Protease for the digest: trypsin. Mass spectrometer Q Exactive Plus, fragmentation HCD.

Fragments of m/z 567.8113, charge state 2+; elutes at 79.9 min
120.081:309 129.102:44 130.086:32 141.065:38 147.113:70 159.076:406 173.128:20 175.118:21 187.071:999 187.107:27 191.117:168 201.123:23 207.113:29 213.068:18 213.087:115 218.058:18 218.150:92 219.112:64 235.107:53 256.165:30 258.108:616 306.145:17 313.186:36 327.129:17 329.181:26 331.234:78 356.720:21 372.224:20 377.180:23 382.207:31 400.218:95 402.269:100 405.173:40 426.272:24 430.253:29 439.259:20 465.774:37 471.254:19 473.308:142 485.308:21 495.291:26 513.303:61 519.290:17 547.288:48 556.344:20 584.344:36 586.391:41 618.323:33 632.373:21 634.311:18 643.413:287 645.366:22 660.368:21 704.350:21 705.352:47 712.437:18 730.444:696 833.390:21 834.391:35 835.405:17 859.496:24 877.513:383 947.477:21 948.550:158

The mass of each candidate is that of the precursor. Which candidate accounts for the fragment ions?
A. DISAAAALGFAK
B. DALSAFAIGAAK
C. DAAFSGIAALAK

Result: C, DAAFSGIAALAK. Ion matches (b and y): 2 for A, 4 for B and 14 for C.

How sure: 0.99
Labelled peaks:
120.081,imm F
129.102,y1-H2O
130.086,y1-NH3
147.113,y1
159.076,a2
187.071,b2
191.117,AF-CO internal
201.123,y2-NH3
207.113,FS-CO internal
218.150,y2
219.112,AF internal
235.107,FS internal
256.165,IAA internal
258.108,b3
306.145,AFS internal
313.186,GIAA internal
329.181,SGIA internal
331.234,y3
356.720,y8-H2O²⁺
377.180,a4
402.269,y4
405.173,b4
430.253,y9-H2O²⁺
439.259,y9²⁺
465.774,y10-H2O²⁺
473.308,y5
586.391,y6
643.413,y7
712.437,y8-H2O
730.444,y8
859.496,y9-H2O
877.513,y9
948.550,y10